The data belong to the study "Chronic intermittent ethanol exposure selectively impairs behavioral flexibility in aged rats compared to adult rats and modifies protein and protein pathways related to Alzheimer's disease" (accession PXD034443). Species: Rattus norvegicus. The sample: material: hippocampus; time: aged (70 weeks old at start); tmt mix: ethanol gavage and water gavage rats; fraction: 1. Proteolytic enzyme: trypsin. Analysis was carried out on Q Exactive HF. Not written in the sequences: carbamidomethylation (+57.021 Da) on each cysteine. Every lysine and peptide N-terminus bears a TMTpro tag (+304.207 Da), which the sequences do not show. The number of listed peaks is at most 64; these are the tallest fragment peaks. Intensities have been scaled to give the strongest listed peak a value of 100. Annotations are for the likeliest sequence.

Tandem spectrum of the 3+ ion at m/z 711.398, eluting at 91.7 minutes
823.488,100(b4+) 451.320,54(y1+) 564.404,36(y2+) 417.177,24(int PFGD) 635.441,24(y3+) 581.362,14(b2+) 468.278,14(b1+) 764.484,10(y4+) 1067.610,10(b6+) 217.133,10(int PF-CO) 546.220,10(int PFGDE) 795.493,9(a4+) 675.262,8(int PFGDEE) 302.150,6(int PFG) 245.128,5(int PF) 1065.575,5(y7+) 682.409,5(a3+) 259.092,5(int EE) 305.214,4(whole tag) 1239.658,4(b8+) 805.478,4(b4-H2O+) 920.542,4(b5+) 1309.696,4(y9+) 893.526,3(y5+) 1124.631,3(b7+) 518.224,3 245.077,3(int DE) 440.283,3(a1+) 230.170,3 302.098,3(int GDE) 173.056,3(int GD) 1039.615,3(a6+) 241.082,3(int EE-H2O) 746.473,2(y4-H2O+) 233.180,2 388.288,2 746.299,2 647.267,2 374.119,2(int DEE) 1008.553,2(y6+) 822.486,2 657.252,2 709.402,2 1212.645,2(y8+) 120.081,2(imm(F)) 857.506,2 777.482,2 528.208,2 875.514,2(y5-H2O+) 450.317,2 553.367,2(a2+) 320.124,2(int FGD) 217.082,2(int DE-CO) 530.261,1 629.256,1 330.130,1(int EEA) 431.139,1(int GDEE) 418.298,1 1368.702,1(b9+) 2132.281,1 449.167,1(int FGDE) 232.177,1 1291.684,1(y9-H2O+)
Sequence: YIELPFGDEEALK 99%
Mods: only the fixed ones
Chemical formula: C87[13C]14H156N16[15N]4O29
Calculated mass: 2131.1698 Da
Share of listed intensity explained: 92%
From protein: Cathepsin S (Ctss, Q02765)
Protein's organism: Rattus norvegicus
Measured neutral mass: 2131.172 Da
Order not shown by the fragments: E3-L4